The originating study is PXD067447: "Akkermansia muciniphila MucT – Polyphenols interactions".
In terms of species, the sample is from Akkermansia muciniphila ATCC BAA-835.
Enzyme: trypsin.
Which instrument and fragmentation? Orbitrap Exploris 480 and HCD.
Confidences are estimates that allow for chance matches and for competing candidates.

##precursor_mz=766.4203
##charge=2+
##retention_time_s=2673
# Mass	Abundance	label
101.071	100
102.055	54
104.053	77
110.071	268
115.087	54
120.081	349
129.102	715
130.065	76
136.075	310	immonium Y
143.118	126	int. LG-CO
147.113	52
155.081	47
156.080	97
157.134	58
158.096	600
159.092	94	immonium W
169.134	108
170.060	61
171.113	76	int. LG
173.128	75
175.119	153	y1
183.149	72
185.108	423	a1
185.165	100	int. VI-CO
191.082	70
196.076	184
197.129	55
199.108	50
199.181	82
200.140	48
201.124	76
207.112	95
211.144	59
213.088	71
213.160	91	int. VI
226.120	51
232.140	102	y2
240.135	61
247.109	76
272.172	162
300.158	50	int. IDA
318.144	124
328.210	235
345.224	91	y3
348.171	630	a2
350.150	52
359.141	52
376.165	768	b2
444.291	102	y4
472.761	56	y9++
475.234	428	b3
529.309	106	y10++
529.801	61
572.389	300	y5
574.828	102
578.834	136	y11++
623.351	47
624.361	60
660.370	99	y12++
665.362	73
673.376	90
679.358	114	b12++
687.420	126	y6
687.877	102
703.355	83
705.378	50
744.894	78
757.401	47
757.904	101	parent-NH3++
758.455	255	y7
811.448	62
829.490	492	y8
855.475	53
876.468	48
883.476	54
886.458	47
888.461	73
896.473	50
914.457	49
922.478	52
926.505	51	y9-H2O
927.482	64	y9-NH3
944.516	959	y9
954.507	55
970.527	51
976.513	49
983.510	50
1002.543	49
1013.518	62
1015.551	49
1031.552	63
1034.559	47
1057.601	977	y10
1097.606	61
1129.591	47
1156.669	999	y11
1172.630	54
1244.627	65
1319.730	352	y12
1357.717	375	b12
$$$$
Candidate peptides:
1. [+26.0157]-WYVIDAADKVLGR (fair)
Neutral mass: 1530.826 Da